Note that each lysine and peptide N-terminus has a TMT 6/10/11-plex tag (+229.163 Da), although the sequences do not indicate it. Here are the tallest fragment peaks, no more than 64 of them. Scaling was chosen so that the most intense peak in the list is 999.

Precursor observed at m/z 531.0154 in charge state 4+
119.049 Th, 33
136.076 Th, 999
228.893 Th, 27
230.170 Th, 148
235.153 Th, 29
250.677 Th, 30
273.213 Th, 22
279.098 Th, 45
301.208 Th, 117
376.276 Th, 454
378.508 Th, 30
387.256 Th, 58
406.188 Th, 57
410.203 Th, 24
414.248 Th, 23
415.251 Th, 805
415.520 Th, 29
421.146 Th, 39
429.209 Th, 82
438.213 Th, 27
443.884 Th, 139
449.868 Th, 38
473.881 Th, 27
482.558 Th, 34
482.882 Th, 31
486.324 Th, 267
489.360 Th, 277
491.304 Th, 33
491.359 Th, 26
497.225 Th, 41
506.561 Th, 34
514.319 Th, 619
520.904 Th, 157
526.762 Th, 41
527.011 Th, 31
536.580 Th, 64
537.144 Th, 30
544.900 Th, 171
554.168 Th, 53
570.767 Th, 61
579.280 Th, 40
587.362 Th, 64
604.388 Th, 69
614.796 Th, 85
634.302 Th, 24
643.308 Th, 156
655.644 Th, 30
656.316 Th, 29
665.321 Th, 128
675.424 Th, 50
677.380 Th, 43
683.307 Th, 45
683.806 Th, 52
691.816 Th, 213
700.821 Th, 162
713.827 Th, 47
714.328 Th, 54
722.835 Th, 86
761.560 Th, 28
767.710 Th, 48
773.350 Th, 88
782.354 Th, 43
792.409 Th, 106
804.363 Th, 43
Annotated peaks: none
Top candidate: none found

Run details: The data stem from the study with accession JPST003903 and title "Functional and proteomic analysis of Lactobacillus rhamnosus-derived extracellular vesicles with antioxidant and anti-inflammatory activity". The sample was taken from Lacticaseibacillus rhamnosus. Sample details: strain: BS-Pro-8 (KCTC 15876BP); material: bacterial vesicles (extracellular vesicles and cell-derived vesicles, pooled); method: TMT 6-plex, nano-LC C18, Orbitrap Exploris 480; tmt channels: extracellular vesicles and cell-derived vesicles. Proteins were proteolysed with trypsin. Peptide fragmentation: HCD.